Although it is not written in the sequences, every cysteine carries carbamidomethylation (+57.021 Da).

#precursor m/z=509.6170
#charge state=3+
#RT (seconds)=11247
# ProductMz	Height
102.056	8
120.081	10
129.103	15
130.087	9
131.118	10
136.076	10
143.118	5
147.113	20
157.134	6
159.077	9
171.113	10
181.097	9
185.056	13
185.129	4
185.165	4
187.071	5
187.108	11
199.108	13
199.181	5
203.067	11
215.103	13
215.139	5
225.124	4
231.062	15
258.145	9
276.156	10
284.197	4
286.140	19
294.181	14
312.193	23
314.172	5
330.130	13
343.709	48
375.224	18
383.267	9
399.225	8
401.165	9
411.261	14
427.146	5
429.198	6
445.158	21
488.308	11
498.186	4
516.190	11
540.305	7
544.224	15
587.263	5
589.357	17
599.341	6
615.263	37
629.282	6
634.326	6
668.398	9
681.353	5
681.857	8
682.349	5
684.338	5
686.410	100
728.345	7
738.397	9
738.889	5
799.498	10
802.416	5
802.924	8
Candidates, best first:
* DDVDVALLPTIVEK	99%
Modifications: none | Chemical formula: C68H115N15O24 | Calculated mass: 1525.8239 Da | Explained intensity: 77% | Backbone bonds with an ion: 12 of 13 | Residues the ladder does not order: none
What each peak is: [(102.056, "E immonium"), (129.103, "y1-H2O"), (130.087, "y1-NH3"), (143.118, "internal VA-CO"), (147.113, "y1"), (157.134, "internal AL-CO"), (171.113, "internal VA"), (181.097, "internal PT-H2O"), (185.129, "internal AL"), (187.108, "internal DV-CO"), (199.108, "internal PT"), (203.067, "a2"), (215.103, "internal DV"), (215.139, "internal TI"), (231.062, "b2"), (258.145, "y2-H2O"), (276.156, "y2"), (284.197, "internal VAL"), (286.140, "internal DVA"), (294.181, "internal LPT-H2O"), (312.193, "internal LPT"), (314.172, "internal VDV"), (330.130, "b3"), (343.709, "y6++"), (375.224, "y3"), (399.225, "internal DVAL"), (411.261, "internal PTIV"), (427.146, "b4-H2O"), (429.198, "internal DVDV"), (445.158, "b4"), (488.308, "y4"), (540.305, "internal PTIVE"), (544.224, "b5"), (589.357, "y5"), (615.263, "b6"), (668.398, "y6-H2O"), (686.410, "y6"), (728.345, "b7"), (799.498, "y7")]

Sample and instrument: Sampled organism(s): Homo sapiens. Experimental condition: material: colorectal tissue, microdissected cells (FFPE); clinical group: adenoma. Proteins were proteolysed with trypsin. Fragmentation method: HCD.